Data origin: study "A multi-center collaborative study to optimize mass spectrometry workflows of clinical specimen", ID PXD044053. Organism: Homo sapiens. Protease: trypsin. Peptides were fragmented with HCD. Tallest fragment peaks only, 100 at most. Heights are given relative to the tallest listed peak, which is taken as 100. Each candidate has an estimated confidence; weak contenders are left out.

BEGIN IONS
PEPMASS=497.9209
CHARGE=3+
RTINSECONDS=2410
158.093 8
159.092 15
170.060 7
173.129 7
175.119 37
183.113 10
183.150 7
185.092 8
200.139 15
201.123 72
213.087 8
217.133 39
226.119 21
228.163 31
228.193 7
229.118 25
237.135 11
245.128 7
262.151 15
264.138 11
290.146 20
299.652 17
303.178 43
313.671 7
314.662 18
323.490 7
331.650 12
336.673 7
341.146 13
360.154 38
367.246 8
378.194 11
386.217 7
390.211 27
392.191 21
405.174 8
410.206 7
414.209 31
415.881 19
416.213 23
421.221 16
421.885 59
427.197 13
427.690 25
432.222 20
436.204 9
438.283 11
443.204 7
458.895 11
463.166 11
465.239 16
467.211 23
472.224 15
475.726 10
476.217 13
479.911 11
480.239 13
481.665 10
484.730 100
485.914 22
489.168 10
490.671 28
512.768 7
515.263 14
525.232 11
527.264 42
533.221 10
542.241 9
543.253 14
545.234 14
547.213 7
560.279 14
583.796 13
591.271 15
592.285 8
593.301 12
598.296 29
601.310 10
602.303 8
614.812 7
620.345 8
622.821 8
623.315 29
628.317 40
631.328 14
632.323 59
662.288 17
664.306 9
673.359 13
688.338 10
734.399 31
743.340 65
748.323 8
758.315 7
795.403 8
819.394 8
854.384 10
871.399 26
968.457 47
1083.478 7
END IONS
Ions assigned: 175.119 is y1 +R | 303.178 is y3 +GA | 432.222 is y4 +E | 560.279 is y5 +Q | 673.359 is y6 +L | 583.796 is y10^2 | 632.323 is y11^2 +P | 421.885 is y11^3 | 229.118 is b2 +VE | 819.394 is b7 | 158.093 is y1-17 | 414.209 is y4-18 | 543.253 is y5-17 | 405.174 is y7-17^2 | 623.315 is y11-18^2 | 201.123 is a2 | 367.246 is internal PLR | 438.283 is internal PLRA
Best candidate: VEPLRAELQEGAR, carrying an aluminium ion in place of three protons (+23.958 Da) at an undetermined site
Estimated confidence: probable
Organism: Homo sapiens
Measured neutral mass: 1490.741 Da